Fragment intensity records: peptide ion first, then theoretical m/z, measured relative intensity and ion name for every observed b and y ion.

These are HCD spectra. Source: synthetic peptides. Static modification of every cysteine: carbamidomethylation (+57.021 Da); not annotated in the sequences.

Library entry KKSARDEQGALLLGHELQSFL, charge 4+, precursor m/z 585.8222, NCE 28
129.10 157 b2^2
132.10 625 y1
279.17 186 y2
366.20 40 y3
408.22 22 b7^2
500.76 29 b9^2
535.63 47 b15^3
536.28 118 b10^2
578.65 289 b16^3
592.82 211 b11^2
607.34 55 y5
616.34 346 b17^3
649.36 192 b12^2
659.03 794 b18^3
688.04 999 b19^3
705.91 56 b13^2
734.42 36 b14^2
737.06 79 b20^3
867.47 85 b16^2
924.01 132 b17^2
988.04 105 b18^2
1031.56 148 b19^2

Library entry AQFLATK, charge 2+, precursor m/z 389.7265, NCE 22
147.11 29 y1
200.10 390 b2
216.64 2 y4^2
248.16 77 y2
290.18 6 y5^2
319.20 109 y3
347.17 45 b3
354.21 55 y6^2
432.28 118 y4
460.26 7 b4
531.29 4 b5
579.35 999 y5
632.34 3 b6
707.41 40 y6

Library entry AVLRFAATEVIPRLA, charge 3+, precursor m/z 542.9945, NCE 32
171.11 45 b2
203.14 4 y2
220.65 2 b4^2
228.65 70 y4^2
284.20 3 b3
285.19 18 y5^2
294.19 2 b5^2
329.71 12 b6^2
334.73 1 y6^2
359.24 20 y3
365.22 9 b7^2
415.75 16 b8^2
440.30 20 b4
449.77 3 y8^2
456.29 999 y4
480.27 24 b9^2
520.81 10 y10^2
529.80 3 b10^2
569.38 297 y5
587.37 13 b5
658.40 64 b6
668.45 248 y6
672.39 10 y12^2
712.92 1 b13^2
728.94 92 y13^2
729.44 196 b7
769.46 6 b14^2
778.47 6 y14^2
797.49 71 y7
830.49 59 b8
898.54 21 y8
959.53 236 b9
969.57 6 y9
1040.61 17 y10
1058.60 105 b10
1171.68 5 b11

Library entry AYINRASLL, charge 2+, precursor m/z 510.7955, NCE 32
132.10 222 y1
235.11 226 b2
245.19 107 y2
348.19 11 b3
388.71 36 b7^2
393.75 13 y7^2
403.26 40 y4
559.36 61 y5
618.34 59 b5
673.40 542 y6
689.37 42 b6
776.40 275 b7
786.48 999 y7
889.49 168 b8
949.55 64 y8

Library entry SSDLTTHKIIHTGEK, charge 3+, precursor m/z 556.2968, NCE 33
147.11 527 y1
167.09 54 y3^2
175.07 393 b2
286.15 143 y5^2
290.10 265 b3
333.18 178 y3
434.22 323 y4
492.26 60 b9^2
531.81 316 y9^2
582.33 261 y10^2
632.85 619 y11^2
684.37 247 y6
689.40 458 y12^2
742.34 58 b7
746.91 999 y13^2
790.43 440 y14^2
797.45 319 y7
870.43 52 b8
925.55 263 y8
1062.61 102 y9

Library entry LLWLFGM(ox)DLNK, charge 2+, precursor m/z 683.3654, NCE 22
147.11 43 y1
227.18 285 b2
261.16 93 y2
374.24 40 y3
413.25 525 b3
477.24 5 y8^2
489.27 52 y4
526.34 299 b4
570.28 999 y9^2
626.82 83 y10^2
636.30 41 y5
673.41 175 b5
693.32 582 y6
730.43 22 b6
840.39 883 y7
877.46 21 b7
953.48 446 y8
992.49 19 b8
1105.58 55 b9
1139.56 381 y9
1219.62 37 b10
1252.64 16 y10

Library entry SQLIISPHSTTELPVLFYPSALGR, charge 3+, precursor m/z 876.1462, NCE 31
175.12 56 y1
216.10 473 b2
232.14 21 y2
300.68 108 y6^2
329.18 432 b3
345.22 28 y3
382.21 58 y7^2
416.26 26 y4
442.27 202 b4
503.29 54 y5
555.35 117 b5
583.31 37 b11^2
600.35 999 y6
610.35 122 y11^2
642.38 26 b6
647.84 94 b12^2
704.38 83 b13^2
752.90 100 b14^2
763.41 546 y7
802.44 82 b15^2
858.98 22 b16^2
875.97 102 y16^2
910.48 704 y8
944.50 26 y17^2
963.53 32 b9
993.03 41 y18^2
1023.56 356 y9
1036.54 29 y19^2
1064.57 23 b10
1093.09 24 y20^2
1122.63 83 y10
1149.63 31 y21^2
1165.62 35 b11
1206.17 39 y22^2
1219.68 368 y11
1294.66 138 b12
1332.77 16 y12
1407.75 307 b13
1603.87 34 b15

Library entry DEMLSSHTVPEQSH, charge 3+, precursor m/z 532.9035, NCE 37
156.08 999 y1
186.09 19 y3^2
243.11 125 y2
245.08 381 b2
299.14 41 y5^2
371.17 34 y3
376.12 39 b3
467.72 64 y8^2
500.21 35 y4
511.24 21 y9^2
554.75 45 y10^2
597.26 344 y5
611.30 35 y11^2
696.33 46 y6
797.38 57 y7

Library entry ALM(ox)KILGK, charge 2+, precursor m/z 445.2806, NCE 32
147.11 375 y1
185.13 737 b2
204.13 917 y2
317.22 666 y3
332.16 170 b3
353.22 575 y6^2
409.76 727 y7^2
430.30 521 y4
460.26 110 b4
558.40 653 y5
573.34 252 b5
686.43 104 b6
705.43 999 y6
743.45 32 b7
818.52 53 y7

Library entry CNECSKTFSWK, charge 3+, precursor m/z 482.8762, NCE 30
147.11 839 y1
275.08 304 b2
284.15 41 y4^2
333.19 376 y2
334.67 30 y5^2
398.72 134 y6^2
404.12 310 b3
420.22 740 y3
442.24 248 y7^2
522.25 771 y8^2
564.15 49 b4
567.29 635 y4
586.77 621 y9^2
643.80 946 y10^2
668.34 999 y5
796.44 123 y6
883.47 268 y7
1043.50 86 y8

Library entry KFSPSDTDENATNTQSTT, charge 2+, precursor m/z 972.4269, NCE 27
120.07 62 y1
221.11 260 y2
276.17 313 b2
308.15 228 y3
363.20 698 b3
436.20 406 y4
537.25 320 y5
547.29 145 b5
596.76 117 b11^2
647.28 68 b12^2
651.29 242 y6
662.31 354 b6
704.30 190 b13^2
752.34 270 y7
754.83 999 b14^2
763.36 415 b7
818.86 481 b15^2
823.38 169 y8
862.37 757 b16^2
878.39 442 b8
912.90 152 b17^2
937.42 254 y9
1007.43 419 b9
1066.46 60 y10
1121.47 428 b10
1181.49 27 y11
1192.51 954 b11
1282.54 31 y12
1293.56 887 b12
1407.60 548 b13
1508.65 367 b14
1581.65 115 y15
1636.71 231 b15
1668.68 28 y16
1723.74 58 b16